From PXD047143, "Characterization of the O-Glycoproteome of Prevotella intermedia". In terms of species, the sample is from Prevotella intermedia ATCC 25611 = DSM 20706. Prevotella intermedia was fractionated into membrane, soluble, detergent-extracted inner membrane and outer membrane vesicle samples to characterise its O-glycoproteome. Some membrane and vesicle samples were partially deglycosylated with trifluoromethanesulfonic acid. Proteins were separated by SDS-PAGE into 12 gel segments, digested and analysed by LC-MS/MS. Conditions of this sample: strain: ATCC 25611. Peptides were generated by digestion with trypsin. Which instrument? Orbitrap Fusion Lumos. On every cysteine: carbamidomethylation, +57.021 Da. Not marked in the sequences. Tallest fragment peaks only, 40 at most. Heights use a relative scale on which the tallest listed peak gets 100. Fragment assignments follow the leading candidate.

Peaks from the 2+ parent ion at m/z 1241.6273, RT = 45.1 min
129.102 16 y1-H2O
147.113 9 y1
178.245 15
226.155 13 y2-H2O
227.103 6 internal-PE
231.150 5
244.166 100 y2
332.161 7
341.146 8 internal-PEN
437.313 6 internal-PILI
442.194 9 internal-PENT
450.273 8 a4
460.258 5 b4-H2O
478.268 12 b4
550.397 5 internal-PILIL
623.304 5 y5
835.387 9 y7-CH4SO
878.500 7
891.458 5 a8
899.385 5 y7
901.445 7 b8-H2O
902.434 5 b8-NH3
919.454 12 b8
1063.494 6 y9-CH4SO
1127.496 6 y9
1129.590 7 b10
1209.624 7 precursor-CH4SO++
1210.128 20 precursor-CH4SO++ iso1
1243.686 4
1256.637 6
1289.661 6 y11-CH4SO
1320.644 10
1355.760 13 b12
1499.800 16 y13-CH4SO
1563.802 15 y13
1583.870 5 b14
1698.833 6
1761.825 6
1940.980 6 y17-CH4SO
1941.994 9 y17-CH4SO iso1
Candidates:
1. KTTFPENTPILILDEM[Oxidation]TYDPK [0.90]
PTMs: oxidation on M16; Intensity explained: 84%; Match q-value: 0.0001